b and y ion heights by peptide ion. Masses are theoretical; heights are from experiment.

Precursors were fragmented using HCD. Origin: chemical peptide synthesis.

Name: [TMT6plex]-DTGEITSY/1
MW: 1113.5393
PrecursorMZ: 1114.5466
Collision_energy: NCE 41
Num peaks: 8
182.0812 50 y1
269.1132 20 y2
345.1971 719 b1
446.2448 270 b2
503.2663 549 b3
632.3089 999 b4
745.3929 80 b5
846.4406 20 b6

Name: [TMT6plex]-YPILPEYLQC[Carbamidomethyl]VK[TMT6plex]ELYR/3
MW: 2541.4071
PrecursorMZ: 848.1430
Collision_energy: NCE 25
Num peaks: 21
175.1190 100 y1
338.1823 30 y2
393.2336 679 b1
451.2664 70 y3
580.3090 20 y4
598.8366 20 y7^2+
603.3704 30 b3
662.8658 20 y8^2+
716.4544 150 b4
719.4079 20 y9^2+
913.9872 180 y12^2+
937.5668 30 y5
942.5498 100 b6
982.0600 30 b12^2+
1027.0713 30 y14^2+
1046.5813 90 b13^2+
1075.5977 999 y15^2+
1103.1233 60 b14^2+
1105.6132 40 b7
1196.6659 30 y7
1218.6971 20 b8

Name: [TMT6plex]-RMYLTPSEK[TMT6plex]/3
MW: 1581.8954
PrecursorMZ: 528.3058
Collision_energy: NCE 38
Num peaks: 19
193.6393 90 b1^2+
259.1595 70 b2^2+
340.6912 170 b3^2+
345.2052 360 y4^2+
376.2757 529 y1
386.2713 80 b1
395.7290 40 y5^2+
397.2332 170 b4^2+
447.7571 300 b5^2+
496.2834 30 b6^2+
505.3183 340 y2
539.7995 50 b7^2+
592.3503 719 y3
604.3207 40 b8^2+
680.3751 80 b3
689.4031 999 y4
790.4508 90 y5
793.4592 90 b4
894.5069 120 b5